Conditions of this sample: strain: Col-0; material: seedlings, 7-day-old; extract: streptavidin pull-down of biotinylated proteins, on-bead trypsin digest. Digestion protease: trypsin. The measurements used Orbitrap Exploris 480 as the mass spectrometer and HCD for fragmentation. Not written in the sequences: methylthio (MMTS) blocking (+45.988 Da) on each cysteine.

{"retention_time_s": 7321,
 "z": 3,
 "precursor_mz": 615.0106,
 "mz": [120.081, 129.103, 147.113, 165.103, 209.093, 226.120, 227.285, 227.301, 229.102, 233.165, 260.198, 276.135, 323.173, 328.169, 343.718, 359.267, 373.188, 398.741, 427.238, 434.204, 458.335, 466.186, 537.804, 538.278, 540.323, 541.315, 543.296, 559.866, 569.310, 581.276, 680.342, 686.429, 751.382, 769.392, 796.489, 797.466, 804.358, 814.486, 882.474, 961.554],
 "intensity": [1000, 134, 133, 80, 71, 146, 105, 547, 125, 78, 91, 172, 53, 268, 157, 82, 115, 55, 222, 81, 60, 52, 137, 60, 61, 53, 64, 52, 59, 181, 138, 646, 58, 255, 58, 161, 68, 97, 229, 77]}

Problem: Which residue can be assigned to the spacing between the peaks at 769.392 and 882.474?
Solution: The difference is 113.082, which corresponds to leucine or isoleucine (L/I), residue mass 113.084.

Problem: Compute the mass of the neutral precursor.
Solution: It comes to 1842.010 Da, via (m/z − 1.00728) × 3.

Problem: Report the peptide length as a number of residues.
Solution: The peptide has 16 residues.

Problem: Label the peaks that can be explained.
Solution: 147.113 (y1+); 260.198 (y2+); 359.267 (y3+); 458.335 (y4+); 686.429 (y6+); 343.718 (y6++); 814.486 (y7+); 961.554 (y8+); 769.392 (b7+); 882.474 (b8+); 129.103 (y1-H2O+); 797.466 (y7-NH3+); 209.093 (b2-H2O+); 434.204 (b4-H2O+); 581.276 (b5-H2O+); 680.342 (b6-H2O+); 751.382 (b7-H2O+); 226.120 (int PQ); 229.102 (int PM); 276.135 (int QF); 323.173 (int PPQ); 328.169 (int PMV); 373.188 (int PQF); 427.238 (int PMVV); 540.323 (int PMVVL); 543.296 (int PQFVA); 569.310 (int PPQFV); 120.081 (imm. F)

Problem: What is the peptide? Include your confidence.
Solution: EPPQFVALFQPMVVLK - high, 99%